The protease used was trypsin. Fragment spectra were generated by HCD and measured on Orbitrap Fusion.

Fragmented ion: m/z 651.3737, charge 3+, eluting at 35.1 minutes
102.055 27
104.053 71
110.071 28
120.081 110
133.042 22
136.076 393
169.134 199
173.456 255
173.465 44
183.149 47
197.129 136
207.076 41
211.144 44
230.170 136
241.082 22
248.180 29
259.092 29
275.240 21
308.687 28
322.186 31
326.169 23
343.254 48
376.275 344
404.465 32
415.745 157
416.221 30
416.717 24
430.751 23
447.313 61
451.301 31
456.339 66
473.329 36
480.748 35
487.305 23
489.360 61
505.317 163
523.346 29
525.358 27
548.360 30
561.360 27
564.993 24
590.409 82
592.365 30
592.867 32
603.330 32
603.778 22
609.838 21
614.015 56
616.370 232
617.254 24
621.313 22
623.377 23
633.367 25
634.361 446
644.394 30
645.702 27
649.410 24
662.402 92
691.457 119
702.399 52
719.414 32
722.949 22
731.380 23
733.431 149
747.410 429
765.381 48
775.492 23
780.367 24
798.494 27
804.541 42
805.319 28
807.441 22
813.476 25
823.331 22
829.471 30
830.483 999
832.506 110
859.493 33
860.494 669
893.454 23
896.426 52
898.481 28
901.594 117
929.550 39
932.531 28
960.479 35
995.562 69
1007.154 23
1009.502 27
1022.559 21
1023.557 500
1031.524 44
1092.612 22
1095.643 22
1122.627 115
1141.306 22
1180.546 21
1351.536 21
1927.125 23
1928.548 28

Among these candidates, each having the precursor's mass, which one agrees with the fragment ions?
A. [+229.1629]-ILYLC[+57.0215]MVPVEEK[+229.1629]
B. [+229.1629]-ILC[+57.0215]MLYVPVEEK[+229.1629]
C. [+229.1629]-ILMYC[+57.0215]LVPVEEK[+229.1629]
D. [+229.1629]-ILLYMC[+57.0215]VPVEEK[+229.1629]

[+229.1629]-ILC[+57.0215]MLYVPVEEK[+229.1629], labeled B. Matches (b and y ions) = 11 for A, 15 for B, 11 for C and 11 for D.

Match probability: 0.99
Fragment ions:
- y5, 830.48
- b5, 860.49
- b6, 1023.56
- y3, 634.36
- b4, 747.41
- imm(Y), 136.08
- y1, 376.28
- b3, 616.37
- internal VP-CO, 169.13
- y2, 505.32
- y5++, 415.75
- y4, 733.43
- whole tag, 230.17
- internal VP, 197.13
- b7, 1122.63
- imm(M), 104.05
- a6, 995.56
- b2, 456.34
- b1, 343.25
- y6, 929.55
- a4, 719.41
- internal EE, 259.09
- imm(E), 102.06
- precursor-NH3+++, 645.70
- internal PVE, 326.17
- y2-H2O, 487.31
- internal EE-H2O, 241.08
- imm(C(cam)), 133.04
- y7, 1092.61